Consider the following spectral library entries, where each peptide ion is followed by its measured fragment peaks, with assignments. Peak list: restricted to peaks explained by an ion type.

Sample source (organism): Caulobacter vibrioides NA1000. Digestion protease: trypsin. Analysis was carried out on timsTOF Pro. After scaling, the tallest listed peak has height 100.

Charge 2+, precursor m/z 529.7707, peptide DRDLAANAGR
370.137; 2 (b(3)-NH3)
387.162; 1 (b(3))
488.257; 2 (y(5))
559.293; 3 (y(6))
571.283; 1 (b(5))
642.321; 1 (b(6))
672.379; 2 (y(7))
756.364; 2 (b(7))
787.407; 3 (y(8))
884.420; 1 (b(9))
926.481; 1 (y(9)-NH3)
943.509; 12 (y(9))
1058.535; 100 (precursor)
ID confidence: 0.99

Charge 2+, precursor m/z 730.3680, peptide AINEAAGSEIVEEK
216.096; 5 (internal-AGS)
226.082; 5 (internal-NE-H2O)
244.091; 20 (internal-NE)
276.152; 12 (y(2))
297.120; 9 (internal-NEA-H2O)
299.169; 15 (b(3))
315.129; 31 (internal-NEA)
357.178; 4 (internal-INE)
386.166; 27 (internal-NEAA)
387.186; 15 (y(3)-H2O)
400.219; 7 (a(4))
405.197; 19 (y(3))
410.203; 6 (b(4)-H2O)
411.186; 10 (b(4)-NH3)
428.214; 40 (b(4))
471.257; 8 (a(5))
481.246; 4 (y(9)²⁺)
499.252; 27 (b(5))
504.266; 36 (y(4))
542.290; 7 (a(6))
570.288; 21 (b(6))
610.281; 8 (b(7)-NH3)
617.350; 15 (y(5))
627.311; 4 (b(7))
629.790; 4 (y(12)-NH3²⁺)
630.297; 6 (y(12)-NH3²⁺+i)
746.388; 18 (y(6))
815.386; 5 (a(9))
833.425; 24 (y(7))
843.383; 6 (b(9))
890.446; 100 (y(8))
943.466; 8 (y(9)-H2O)
956.469; 7 (b(10))
961.485; 55 (y(9))
1032.519; 68 (y(10))
1038.507; 4 (b(11)-NH3)
1161.562; 20 (y(11))
1275.608; 43 (y(12))
1370.667; 4 (y(13)-H2O)
ID confidence: 0.99